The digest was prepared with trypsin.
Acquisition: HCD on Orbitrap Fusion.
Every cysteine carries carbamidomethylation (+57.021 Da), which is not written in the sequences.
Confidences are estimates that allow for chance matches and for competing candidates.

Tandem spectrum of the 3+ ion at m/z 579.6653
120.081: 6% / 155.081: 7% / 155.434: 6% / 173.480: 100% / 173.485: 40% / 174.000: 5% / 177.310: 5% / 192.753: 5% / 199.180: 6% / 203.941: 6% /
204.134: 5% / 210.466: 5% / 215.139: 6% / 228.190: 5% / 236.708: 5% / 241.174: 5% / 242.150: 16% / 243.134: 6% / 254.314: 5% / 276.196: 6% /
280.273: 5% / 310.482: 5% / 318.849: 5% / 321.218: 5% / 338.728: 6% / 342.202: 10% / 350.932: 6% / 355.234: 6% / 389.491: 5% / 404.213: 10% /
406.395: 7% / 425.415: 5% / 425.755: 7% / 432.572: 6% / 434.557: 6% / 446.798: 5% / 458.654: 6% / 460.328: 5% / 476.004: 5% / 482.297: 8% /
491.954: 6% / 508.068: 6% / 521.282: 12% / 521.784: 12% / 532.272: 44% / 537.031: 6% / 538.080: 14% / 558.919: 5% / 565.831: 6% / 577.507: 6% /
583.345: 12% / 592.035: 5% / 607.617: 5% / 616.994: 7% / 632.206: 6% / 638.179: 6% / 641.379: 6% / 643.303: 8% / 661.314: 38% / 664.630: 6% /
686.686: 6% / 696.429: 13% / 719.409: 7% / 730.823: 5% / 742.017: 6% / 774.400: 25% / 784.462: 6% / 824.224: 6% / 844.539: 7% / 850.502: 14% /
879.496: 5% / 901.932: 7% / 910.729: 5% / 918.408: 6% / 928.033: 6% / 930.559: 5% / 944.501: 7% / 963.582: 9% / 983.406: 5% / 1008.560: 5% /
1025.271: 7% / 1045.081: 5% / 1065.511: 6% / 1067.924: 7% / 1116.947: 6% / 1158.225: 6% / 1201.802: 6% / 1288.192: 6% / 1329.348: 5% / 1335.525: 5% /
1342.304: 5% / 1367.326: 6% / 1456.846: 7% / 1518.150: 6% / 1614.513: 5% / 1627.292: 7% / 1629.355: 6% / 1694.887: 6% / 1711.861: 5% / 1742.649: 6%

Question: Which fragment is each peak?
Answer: y2+ +GK = 204.134; y4+ +AE = 404.213; y6+ +GA = 532.272; y7+ +E = 661.314; y8+ +I = 774.400; y10+ +GI = 944.501; y11++ +P = 521.282; b2+ +IQ = 242.150; b3+ +L = 355.234; b5+ +LD = 583.345; b6+ +L = 696.429; b8+ +PG = 850.502; b9+ +I = 963.582; y7-H2O+ = 643.303; internal LLD = 342.202; y11++ M+1 = 521.784

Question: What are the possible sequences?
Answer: IQLLDLPGIIEGAAEGK [very strong]

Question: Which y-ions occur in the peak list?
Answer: y2, y4, y6, y7, y8, y10 and y11.

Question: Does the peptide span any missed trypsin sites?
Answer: Missed sites: 0.

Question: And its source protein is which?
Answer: Uncharacterized protein (CHLRE_01g058886v5, A0A2K3E8F6), residues 111 to 127.